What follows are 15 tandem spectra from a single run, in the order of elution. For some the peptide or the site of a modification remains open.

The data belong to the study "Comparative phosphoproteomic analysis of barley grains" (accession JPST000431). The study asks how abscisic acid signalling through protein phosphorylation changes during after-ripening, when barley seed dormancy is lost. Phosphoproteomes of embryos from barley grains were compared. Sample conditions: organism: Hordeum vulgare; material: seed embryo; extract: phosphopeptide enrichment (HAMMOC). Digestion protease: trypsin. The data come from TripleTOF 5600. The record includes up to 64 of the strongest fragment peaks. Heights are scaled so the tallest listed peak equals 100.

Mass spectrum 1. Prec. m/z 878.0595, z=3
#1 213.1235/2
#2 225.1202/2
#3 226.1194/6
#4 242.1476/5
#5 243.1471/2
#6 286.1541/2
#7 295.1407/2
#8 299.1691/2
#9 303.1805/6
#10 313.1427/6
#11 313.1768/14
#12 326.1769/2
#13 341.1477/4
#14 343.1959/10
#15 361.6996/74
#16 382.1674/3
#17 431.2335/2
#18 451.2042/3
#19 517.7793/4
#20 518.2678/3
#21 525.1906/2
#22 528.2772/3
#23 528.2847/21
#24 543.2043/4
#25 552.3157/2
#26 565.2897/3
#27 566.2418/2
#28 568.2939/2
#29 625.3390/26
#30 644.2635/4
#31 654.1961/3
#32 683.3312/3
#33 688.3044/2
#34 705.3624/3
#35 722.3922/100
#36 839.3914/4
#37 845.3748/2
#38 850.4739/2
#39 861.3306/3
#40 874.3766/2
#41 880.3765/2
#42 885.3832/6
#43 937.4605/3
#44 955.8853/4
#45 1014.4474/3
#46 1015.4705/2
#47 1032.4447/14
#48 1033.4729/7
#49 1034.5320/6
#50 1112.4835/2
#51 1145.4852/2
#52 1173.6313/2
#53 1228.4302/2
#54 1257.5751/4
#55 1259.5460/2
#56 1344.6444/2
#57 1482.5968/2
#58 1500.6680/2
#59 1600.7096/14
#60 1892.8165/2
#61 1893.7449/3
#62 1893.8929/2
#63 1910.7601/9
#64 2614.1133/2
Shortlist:
- IQTPQDSDFPQSSS[Phospho]PSQPPPQQR, 0.55
- IQTPQDSDFPQSS[Phospho]SPSQPPPQQR, 0.30
- IQTPQDSDFPQS[Phospho]SSPSQPPPQQR, 0.10
The peaks do not settle the modification site.
Fragment ions for the first candidate:
m/z 722.3922: y(6)
m/z 361.6996: y(6)²⁺
m/z 625.3390: y(5)
m/z 528.2847: y(4)
m/z 1032.4447: b(9)
m/z 1600.7096: y(14)
m/z 313.1768: y(5)²⁺
m/z 343.1959: b(3)
m/z 1910.7601: b(17)
m/z 303.1805: y(2)
m/z 1034.5320: y(9)
m/z 885.3832: b(8)
m/z 226.1194: int PQ
m/z 242.1476: b(2)
m/z 543.2043: int PQDSD
m/z 517.7793: y(9)²⁺
m/z 1257.5751: b(11)
m/z 705.3624: y(6)-NH3
m/z 1014.4474: b(9)-H2O
m/z 1893.7449: b(17)-NH3
m/z 683.3312: b(6)
m/z 874.3766: y(15)²⁺
m/z 326.1769: b(3)-NH3
m/z 286.1541: y(2)-NH3
m/z 431.2335: y(3)
m/z 688.3044: y(12)²⁺
m/z 1500.6680: b(14)-H3PO4
m/z 225.1202: b(2)-NH3
m/z 1112.4835: b(10)-NH3
m/z 1145.4852: y(20)²⁺

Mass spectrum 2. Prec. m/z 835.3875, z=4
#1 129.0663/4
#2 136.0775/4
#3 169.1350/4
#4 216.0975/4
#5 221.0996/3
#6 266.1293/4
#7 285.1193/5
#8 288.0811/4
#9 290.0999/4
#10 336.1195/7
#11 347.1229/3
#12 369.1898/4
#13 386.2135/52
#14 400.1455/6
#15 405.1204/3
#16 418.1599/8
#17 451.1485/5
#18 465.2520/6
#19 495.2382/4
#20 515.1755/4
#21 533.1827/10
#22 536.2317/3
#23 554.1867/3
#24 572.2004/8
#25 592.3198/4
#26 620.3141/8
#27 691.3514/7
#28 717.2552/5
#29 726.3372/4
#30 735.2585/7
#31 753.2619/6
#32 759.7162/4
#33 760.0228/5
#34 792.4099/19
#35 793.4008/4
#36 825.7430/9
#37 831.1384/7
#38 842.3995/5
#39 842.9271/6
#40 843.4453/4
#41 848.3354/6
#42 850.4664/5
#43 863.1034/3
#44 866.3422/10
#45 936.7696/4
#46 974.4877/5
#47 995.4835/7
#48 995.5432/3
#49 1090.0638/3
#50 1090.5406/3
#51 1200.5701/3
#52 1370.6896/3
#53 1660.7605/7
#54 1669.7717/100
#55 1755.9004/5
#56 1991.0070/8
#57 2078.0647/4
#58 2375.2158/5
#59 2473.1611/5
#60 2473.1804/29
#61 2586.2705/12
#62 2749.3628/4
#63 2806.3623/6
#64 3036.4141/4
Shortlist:
- AGSSDDGYLPVTGAGHAVGEGGGHQLPARGT[Phospho]PGGR, 0.90
Fragment ions:
m/z 1669.7717: precursor²⁺
m/z 386.2135: y(4)
m/z 2473.1804: y(26)
m/z 2586.2705: y(27)
m/z 533.1827: b(6)
m/z 866.3422: b(9)
m/z 418.1599: b(5)
m/z 572.2004: b(7)-H2O
m/z 831.1384: precursor-NH3⁴⁺
m/z 336.1195: int DGY
m/z 735.2585: b(8)-H2O
m/z 842.9271: y(18)-H3PO4²⁺
m/z 753.2619: b(8)
m/z 400.1455: b(5)-H2O
m/z 848.3354: b(9)-H2O
m/z 2806.3623: y(29)
m/z 2375.2158: y(26)-H3PO4
m/z 842.3995: y(17)²⁺
m/z 850.4664: y(9)-H3PO4
m/z 451.1485: int DDGY
m/z 760.0228: b(25)³⁺
m/z 1755.9004: y(19)-H3PO4
m/z 285.1193: b(4)-H2O
m/z 793.4008: y(17)-H3PO4²⁺
m/z 369.1898: y(4)-NH3
m/z 2749.3628: y(28)
m/z 515.1755: b(6)-H2O
m/z 136.0775: imm. Y
m/z 216.0975: b(3)
m/z 290.0999: int SSD
m/z 3036.4141: y(31)
m/z 288.0811: int DDG
m/z 2078.0647: y(23)-H3PO4
m/z 129.0663: b(2)
m/z 1090.0638: y(24)-H3PO4²⁺
m/z 347.1229: int GSSD

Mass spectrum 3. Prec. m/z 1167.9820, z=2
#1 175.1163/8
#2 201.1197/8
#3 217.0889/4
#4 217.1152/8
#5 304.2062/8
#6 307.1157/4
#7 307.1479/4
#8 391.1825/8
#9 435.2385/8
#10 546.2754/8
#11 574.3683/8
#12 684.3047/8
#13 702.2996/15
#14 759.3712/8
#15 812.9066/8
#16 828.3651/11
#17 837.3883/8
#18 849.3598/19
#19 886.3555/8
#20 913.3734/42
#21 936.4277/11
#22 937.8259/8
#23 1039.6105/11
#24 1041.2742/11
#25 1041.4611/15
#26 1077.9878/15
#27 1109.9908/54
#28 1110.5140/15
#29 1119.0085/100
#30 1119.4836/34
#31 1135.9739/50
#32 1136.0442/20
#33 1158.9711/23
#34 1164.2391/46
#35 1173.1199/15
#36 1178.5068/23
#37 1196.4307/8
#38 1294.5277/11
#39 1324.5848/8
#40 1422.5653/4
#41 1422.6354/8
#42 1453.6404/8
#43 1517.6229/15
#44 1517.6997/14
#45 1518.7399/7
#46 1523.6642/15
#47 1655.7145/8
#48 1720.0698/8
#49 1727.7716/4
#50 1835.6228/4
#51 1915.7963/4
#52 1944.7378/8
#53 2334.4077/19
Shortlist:
- TVFSESS[Phospho]PELHGAPM[Oxidation]YDSER, 0.50
- TVFSES[Phospho]SPELHGAPM[Oxidation]YDSER, 0.20
- TVFS[Phospho]ESSPELHGAPM[Oxidation]YDSER, 0.15
- anything else, 0.15
The peaks do not settle the modification site.
Fragment ions for the first candidate:
m/z 1119.0085: precursor-H3PO4²⁺
m/z 1135.9739: precursor-CH4SO²⁺
m/z 913.3734: y(7)
m/z 1158.9711: precursor-H2O²⁺
m/z 1178.5068: y(10)
m/z 849.3598: y(7)-CH4SO
m/z 1517.6229: y(13)
m/z 702.2996: y(12)-NH3²⁺
m/z 1294.5277: b(11)
m/z 201.1197: b(2)
m/z 175.1163: y(1)
m/z 391.1825: y(3)
m/z 886.3555: y(15)²⁺
m/z 1324.5848: b(13)-H3PO4
m/z 1944.7378: b(17)
m/z 1422.5653: b(13)

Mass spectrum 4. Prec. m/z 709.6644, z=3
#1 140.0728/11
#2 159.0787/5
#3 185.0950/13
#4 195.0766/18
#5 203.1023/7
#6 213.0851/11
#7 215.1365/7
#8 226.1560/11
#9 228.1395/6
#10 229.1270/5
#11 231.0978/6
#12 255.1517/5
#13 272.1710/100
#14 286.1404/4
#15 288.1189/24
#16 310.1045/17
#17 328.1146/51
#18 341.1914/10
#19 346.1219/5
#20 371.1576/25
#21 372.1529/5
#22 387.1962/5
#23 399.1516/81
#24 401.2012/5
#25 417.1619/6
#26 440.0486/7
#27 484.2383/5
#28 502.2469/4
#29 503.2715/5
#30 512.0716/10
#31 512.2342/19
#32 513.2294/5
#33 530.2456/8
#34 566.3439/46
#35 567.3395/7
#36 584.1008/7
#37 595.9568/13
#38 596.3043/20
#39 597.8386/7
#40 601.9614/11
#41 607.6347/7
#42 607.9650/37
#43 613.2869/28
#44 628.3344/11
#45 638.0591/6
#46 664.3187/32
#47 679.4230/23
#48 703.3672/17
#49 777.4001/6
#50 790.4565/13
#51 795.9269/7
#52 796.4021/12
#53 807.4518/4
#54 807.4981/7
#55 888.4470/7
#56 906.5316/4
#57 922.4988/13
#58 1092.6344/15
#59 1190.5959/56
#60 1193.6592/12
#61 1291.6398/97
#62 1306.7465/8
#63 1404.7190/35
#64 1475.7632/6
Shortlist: none found

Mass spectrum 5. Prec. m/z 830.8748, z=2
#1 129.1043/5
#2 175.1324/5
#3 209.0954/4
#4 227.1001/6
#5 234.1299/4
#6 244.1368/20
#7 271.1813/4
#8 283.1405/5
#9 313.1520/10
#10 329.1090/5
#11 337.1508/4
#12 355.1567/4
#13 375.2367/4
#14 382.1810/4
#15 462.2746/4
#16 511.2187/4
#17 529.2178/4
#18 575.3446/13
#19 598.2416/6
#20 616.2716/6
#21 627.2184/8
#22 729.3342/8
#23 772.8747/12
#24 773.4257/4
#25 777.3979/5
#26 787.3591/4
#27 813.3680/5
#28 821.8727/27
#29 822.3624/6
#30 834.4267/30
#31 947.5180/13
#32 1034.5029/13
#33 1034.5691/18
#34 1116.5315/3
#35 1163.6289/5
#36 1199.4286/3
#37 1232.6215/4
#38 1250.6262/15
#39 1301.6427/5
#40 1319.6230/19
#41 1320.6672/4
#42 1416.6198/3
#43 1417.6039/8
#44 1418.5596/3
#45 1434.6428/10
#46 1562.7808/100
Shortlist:
- KDS[Phospho]SESLGSDLSSLR, 0.60
- KDSSES[Phospho]LGSDLSSLR, 0.20
- KDSS[Phospho]ESLGSDLSSLR, 0.15
The peaks do not settle the modification site.
Fragment ions for the first candidate:
m/z 834.4267: y(8)
m/z 821.8727: precursor-H2O²⁺
m/z 1319.6230: y(13)-H3PO4
m/z 1250.6262: y(12)
m/z 575.3446: y(5)
m/z 947.5180: y(9)
m/z 313.1520: b(3)-H3PO4
m/z 1434.6428: y(14)-H3PO4
m/z 729.3342: b(7)-H3PO4
m/z 1417.6039: y(13)
m/z 227.1001: b(2)-NH3
m/z 822.3624: precursor-NH3²⁺
m/z 777.3979: y(7)
m/z 462.2746: y(4)
m/z 271.1813: y(2)-NH3
m/z 375.2367: y(3)
m/z 529.2178: b(5)-H3PO4
m/z 1232.6215: y(12)-H2O

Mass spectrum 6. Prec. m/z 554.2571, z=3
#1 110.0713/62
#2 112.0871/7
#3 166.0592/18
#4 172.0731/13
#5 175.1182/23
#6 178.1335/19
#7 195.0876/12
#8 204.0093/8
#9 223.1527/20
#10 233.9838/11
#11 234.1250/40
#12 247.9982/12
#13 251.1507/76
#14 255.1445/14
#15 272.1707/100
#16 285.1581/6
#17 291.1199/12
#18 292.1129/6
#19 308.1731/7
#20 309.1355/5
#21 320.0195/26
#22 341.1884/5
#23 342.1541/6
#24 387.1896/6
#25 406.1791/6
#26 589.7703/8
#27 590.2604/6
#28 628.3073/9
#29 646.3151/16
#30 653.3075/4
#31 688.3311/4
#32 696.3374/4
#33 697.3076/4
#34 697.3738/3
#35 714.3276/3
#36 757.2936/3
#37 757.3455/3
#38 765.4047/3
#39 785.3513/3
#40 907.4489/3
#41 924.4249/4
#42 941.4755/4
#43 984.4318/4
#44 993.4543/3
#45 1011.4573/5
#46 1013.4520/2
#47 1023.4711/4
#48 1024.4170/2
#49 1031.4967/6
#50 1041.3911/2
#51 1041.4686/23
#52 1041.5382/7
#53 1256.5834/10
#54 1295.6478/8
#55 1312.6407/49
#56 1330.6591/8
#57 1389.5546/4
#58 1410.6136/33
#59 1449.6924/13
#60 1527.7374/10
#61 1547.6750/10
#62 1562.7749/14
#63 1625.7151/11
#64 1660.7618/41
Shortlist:
- LHGNLSNNSERS[Phospho]PR, 0.60
- anything else, 0.40
Fragment ions:
m/z 272.1707: y(2)
m/z 251.1507: b(2)
m/z 110.0713: imm. H
m/z 1312.6407: y(12)-H3PO4
m/z 1660.7618: precursor
m/z 1410.6136: y(12)
m/z 175.1182: y(1)
m/z 223.1527: a(2)
m/z 646.3151: b(12)-H3PO4²⁺
m/z 255.1445: y(2)-NH3
m/z 172.0731: int GN
m/z 1449.6924: y(13)-H3PO4
m/z 195.0876: int HG
m/z 1547.6750: y(13)
m/z 628.3073: y(11)-H3PO4²⁺
m/z 112.0871: imm. R-NH3
m/z 308.1731: b(3)
m/z 285.1581: int GNL
m/z 406.1791: y(6)²⁺
m/z 341.1884: y(3)-H3PO4
m/z 697.3076: y(12)-NH3²⁺

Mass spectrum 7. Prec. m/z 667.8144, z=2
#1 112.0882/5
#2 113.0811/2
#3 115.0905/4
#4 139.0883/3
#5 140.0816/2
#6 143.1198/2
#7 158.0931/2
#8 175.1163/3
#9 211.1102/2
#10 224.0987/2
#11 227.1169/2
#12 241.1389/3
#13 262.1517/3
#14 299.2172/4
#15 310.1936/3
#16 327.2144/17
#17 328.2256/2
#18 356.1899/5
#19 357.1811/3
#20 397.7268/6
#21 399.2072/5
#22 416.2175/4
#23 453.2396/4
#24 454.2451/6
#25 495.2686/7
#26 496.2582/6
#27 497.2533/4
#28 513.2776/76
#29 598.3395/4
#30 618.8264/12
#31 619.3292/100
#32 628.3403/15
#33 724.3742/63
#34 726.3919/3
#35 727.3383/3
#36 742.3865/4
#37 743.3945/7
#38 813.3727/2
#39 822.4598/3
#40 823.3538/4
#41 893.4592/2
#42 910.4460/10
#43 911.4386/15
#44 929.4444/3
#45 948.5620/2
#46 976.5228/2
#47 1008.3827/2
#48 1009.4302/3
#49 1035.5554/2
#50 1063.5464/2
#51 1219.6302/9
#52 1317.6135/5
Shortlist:
- VARPSSGS[Phospho]PPGSR, 0.95
Fragment ions:
m/z 513.2776: y(5)
m/z 724.3742: b(8)-H3PO4
m/z 327.2144: b(3)
m/z 618.8264: precursor-H3PO4²⁺
m/z 910.4460: y(10)-H3PO4
m/z 495.2686: y(5)-H2O
m/z 496.2582: y(5)-NH3
m/z 112.0882: imm. R-NH3
m/z 416.2175: y(4)
m/z 299.2172: a(3)
m/z 598.3395: b(6)
m/z 175.1163: y(1)
m/z 262.1517: y(2)
m/z 143.1198: a(2)
m/z 158.0931: y(1)-NH3
m/z 813.3727: y(9)-H3PO4

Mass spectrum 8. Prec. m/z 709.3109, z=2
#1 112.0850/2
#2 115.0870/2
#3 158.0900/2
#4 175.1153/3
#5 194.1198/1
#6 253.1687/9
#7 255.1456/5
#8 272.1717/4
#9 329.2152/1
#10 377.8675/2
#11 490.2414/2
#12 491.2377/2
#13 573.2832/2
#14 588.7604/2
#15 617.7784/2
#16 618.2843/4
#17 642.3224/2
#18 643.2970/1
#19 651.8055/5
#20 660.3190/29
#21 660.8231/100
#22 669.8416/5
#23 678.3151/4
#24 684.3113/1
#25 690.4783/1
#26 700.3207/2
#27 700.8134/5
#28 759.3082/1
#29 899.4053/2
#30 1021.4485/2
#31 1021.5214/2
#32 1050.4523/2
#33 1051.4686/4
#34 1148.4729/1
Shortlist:
- LRSSES[Phospho]TSSMPR, 0.40
- LRS[Phospho]SESTSSMPR, 0.20
- LRSS[Phospho]ESTSSMPR, 0.20
- LRSSESTS[Phospho]SMPR, 0.05
- anything else, 0.15
The peaks do not settle the modification site.
Fragment ions for the first candidate:
m/z 660.3190: precursor-H3PO4²⁺
m/z 253.1687: b(2)-NH3
m/z 255.1456: y(2)-NH3
m/z 678.3151: y(6)
m/z 272.1717: y(2)
m/z 158.0900: y(1)-NH3
m/z 1050.4523: y(10)-H3PO4
m/z 642.3224: b(6)-H3PO4
m/z 490.2414: y(4)

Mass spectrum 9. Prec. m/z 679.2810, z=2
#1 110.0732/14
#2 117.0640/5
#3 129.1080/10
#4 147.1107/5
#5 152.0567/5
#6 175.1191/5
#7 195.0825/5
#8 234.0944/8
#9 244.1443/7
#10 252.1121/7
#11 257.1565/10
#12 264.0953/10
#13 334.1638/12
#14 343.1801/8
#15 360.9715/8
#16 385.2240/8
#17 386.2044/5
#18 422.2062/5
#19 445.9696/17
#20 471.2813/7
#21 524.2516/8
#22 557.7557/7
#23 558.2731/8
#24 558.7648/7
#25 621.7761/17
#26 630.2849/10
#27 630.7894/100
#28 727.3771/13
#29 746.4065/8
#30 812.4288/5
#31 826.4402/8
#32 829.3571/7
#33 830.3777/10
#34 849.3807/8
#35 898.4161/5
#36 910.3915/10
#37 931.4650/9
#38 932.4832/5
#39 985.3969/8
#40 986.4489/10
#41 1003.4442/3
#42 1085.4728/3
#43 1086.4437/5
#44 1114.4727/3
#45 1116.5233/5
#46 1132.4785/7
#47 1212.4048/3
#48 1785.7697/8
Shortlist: not identified

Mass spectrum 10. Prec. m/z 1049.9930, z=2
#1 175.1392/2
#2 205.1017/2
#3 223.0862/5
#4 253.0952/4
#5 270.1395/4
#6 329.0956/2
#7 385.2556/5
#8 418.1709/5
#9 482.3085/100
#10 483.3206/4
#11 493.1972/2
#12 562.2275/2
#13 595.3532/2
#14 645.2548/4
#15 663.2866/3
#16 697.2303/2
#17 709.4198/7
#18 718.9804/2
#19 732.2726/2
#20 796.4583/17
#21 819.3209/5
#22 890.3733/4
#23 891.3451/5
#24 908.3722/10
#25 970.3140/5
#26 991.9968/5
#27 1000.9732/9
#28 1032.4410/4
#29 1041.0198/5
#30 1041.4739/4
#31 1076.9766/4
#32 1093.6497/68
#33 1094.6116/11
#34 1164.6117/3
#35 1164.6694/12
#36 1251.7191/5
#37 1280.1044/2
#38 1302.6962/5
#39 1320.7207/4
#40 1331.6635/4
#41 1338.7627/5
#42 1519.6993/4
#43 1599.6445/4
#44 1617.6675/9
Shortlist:
- NSSFGSTS[Phospho]SAPSLSNLPPIR, 0.30
- NSSFGS[Phospho]TSSAPSLSNLPPIR, 0.20
- NSSFGSTSS[Phospho]APSLSNLPPIR, 0.20
- NSSFGST[Phospho]SSAPSLSNLPPIR, 0.10
- anything else, 0.20
The peaks do not settle the modification site.
Fragment ions for the first candidate:
m/z 482.3085: y(4)
m/z 1093.6497: y(10)
m/z 796.4583: y(7)
m/z 1164.6694: y(11)
m/z 908.3722: b(10)-H3PO4
m/z 1617.6675: b(16)
m/z 385.2556: y(3)
m/z 418.1709: b(4)-H2O
m/z 1251.7191: y(12)
m/z 1519.6993: b(16)-H3PO4
m/z 1041.4739: precursor-NH3²⁺
m/z 1320.7207: y(13)-H3PO4
m/z 1599.6445: b(16)-H2O
m/z 493.1972: b(5)
m/z 562.2275: b(6)-H2O

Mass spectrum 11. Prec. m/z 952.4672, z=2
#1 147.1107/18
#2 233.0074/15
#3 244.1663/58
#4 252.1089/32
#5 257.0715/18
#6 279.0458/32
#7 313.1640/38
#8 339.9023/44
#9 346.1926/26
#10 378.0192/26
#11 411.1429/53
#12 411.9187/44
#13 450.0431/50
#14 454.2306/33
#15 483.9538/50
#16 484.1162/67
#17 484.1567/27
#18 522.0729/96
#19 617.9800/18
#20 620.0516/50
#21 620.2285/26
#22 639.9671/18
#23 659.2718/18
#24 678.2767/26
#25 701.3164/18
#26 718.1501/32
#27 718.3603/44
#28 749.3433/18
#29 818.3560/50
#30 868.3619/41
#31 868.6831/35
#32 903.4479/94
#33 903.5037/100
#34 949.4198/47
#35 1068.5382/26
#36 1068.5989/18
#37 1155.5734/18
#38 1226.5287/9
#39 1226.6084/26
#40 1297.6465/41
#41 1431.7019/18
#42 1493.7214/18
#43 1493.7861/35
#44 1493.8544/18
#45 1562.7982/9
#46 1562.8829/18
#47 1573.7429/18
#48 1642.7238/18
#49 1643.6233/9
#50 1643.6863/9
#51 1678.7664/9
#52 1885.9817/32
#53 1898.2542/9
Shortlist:
- S[Phospho]RSPVAASPVVNGEAASPK, 0.85
- SRS[Phospho]PVAASPVVNGEAASPK, 0.05
The peaks do not settle the modification site.
Fragment ions for the first candidate:
m/z 244.1663: y(2)
m/z 411.1429: b(3)
m/z 818.3560: b(8)-H2O
m/z 313.1640: b(3)-H3PO4
m/z 1493.7861: y(16)
m/z 147.1107: y(1)
m/z 749.3433: b(7)
m/z 1573.7429: b(16)
m/z 1562.7982: b(17)-H3PO4

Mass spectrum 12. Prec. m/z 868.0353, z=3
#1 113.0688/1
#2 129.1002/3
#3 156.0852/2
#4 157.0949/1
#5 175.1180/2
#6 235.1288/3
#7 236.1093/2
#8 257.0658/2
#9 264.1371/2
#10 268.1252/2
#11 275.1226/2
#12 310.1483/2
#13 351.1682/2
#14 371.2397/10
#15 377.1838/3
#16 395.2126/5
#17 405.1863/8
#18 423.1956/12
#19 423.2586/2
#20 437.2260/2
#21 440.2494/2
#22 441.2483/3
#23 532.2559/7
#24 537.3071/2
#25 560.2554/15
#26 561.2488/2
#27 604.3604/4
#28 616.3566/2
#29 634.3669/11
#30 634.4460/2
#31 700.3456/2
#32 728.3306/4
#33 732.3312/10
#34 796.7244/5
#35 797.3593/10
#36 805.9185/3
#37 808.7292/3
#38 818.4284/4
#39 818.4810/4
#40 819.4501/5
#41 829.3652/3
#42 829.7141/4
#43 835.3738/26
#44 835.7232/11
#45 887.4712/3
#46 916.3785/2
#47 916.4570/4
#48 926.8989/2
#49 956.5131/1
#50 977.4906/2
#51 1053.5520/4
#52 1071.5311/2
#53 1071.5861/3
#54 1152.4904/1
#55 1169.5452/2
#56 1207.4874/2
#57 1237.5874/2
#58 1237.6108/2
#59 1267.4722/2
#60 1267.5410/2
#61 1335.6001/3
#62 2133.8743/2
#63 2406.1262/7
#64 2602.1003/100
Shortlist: no peptide assigned

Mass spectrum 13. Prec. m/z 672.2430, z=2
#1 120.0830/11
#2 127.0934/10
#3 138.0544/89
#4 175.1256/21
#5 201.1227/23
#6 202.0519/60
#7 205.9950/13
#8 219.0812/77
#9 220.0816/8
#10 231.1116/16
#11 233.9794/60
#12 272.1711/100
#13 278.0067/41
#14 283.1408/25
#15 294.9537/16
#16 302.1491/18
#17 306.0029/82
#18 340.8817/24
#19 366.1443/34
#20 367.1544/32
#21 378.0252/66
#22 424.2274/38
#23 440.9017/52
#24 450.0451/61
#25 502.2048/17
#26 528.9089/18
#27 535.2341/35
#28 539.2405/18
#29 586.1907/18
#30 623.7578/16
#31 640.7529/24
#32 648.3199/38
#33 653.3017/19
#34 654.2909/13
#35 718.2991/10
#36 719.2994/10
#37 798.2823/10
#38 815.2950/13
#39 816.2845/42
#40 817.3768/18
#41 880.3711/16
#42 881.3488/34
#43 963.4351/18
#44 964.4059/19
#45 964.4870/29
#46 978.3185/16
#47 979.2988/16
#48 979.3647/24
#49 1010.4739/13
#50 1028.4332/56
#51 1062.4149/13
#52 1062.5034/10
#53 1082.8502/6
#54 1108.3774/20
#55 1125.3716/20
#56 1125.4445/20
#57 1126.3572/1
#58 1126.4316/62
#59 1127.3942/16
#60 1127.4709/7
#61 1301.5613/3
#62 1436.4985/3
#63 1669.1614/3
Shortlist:
- AM[Oxidation]FYNDM[Oxidation]S[Phospho]PR, 0.90
Fragment ions:
m/z 272.1711: y(2)
m/z 219.0812: b(2)
m/z 366.1443: b(3)
m/z 1108.3774: y(8)-NH3
m/z 302.1491: b(3)-CH4SO
m/z 880.3711: y(7)-H3PO4
m/z 120.0830: imm. F

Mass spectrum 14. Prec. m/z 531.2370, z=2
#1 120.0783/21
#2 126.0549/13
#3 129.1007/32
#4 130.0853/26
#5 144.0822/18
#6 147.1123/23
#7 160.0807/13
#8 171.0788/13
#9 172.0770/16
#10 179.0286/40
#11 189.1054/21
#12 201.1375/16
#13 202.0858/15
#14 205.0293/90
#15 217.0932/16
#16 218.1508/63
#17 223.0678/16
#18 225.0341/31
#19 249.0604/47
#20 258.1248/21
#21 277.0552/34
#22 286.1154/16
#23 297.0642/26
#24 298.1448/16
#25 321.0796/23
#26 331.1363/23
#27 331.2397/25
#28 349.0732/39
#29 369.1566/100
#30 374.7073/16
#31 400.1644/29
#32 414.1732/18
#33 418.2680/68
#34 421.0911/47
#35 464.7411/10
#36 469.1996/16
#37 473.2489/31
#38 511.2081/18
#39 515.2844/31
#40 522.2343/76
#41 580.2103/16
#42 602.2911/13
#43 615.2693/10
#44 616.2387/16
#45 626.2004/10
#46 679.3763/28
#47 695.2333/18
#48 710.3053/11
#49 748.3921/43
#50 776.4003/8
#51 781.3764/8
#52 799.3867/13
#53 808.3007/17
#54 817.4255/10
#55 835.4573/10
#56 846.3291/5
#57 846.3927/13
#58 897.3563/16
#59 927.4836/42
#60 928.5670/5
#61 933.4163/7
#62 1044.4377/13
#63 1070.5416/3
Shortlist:
- QSS[Phospho]FNSLAK, 0.90
- QS[Phospho]SFNSLAK, 0.10
The peaks do not settle the modification site.
Fragment ions for the first candidate:
m/z 522.2343: precursor-H2O²⁺
m/z 418.2680: y(4)
m/z 218.1508: y(2)
m/z 748.3921: y(7)-H3PO4
m/z 515.2844: y(5)-NH3
m/z 679.3763: y(6)
m/z 130.0853: y(1)-NH3
m/z 331.2397: y(3)
m/z 147.1123: y(1)
m/z 120.0783: imm. F
m/z 374.7073: y(7)-H3PO4²⁺
m/z 897.3563: b(8)-H2O
m/z 626.2004: b(5)-H2O
m/z 933.4163: y(8)

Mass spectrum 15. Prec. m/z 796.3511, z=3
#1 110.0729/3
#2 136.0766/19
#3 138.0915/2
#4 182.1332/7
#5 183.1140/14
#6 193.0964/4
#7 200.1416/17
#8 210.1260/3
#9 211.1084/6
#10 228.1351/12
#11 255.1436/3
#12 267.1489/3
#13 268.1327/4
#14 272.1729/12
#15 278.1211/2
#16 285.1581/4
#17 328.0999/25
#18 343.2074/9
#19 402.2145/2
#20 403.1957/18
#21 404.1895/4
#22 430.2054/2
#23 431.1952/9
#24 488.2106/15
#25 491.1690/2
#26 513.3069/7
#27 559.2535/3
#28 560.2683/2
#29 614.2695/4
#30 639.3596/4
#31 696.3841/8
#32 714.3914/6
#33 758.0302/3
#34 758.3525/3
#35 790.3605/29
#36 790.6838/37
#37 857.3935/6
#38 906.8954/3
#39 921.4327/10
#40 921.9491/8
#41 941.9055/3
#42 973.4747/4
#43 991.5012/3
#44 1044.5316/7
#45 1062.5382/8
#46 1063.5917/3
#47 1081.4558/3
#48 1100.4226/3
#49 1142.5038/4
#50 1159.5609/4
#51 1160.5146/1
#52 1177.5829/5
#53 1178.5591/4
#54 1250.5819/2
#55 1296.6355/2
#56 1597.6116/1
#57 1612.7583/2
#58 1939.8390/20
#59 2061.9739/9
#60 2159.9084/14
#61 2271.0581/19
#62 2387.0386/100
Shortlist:
- QVGYGAT[Phospho]GTGTHDAGGYGGSGIAPR, 0.35
- QVGYGATGT[Phospho]GTHDAGGYGGSGIAPR, 0.30
- QVGYGATGTGT[Phospho]HDAGGYGGSGIAPR, 0.25
- QVGYGATGTGTHDAGGYGGS[Phospho]GIAPR, 0.05
The peaks do not settle the modification site.
Fragment ions for the first candidate:
m/z 2387.0386: precursor
m/z 790.6838: precursor-NH3³⁺
m/z 790.3605: precursor-H2O³⁺
m/z 1939.8390: y(21)
m/z 136.0766: imm. Y
m/z 200.1416: a(2)
m/z 488.2106: b(5)-NH3
m/z 2159.9084: y(23)
m/z 228.1351: b(2)
m/z 272.1729: y(2)
m/z 921.4327: y(21)-H3PO4²⁺
m/z 431.1952: b(4)-NH3
m/z 343.2074: y(3)
m/z 2061.9739: y(23)-H3PO4
m/z 1062.5382: y(12)
m/z 696.3841: y(8)-H2O
m/z 513.3069: y(5)
m/z 1044.5316: y(12)-H2O
m/z 211.1084: b(2)-NH3
m/z 714.3914: y(8)
m/z 857.3935: y(19)-H3PO4²⁺
m/z 1177.5829: y(13)
m/z 285.1581: b(3)
m/z 614.2695: b(13)-H3PO4²⁺
m/z 639.3596: y(7)-H2O
m/z 1159.5609: y(13)-H2O
m/z 268.1327: b(3)-NH3
m/z 973.4747: y(11)-H2O
m/z 991.5012: y(11)
m/z 110.0729: imm. H
m/z 267.1489: b(3)-H2O
m/z 941.9055: y(20)²⁺
m/z 255.1436: y(2)-NH3
m/z 559.2535: b(6)-NH3
m/z 210.1260: b(2)-H2O
m/z 430.2054: b(4)-H2O
m/z 1612.7583: y(18)-H2O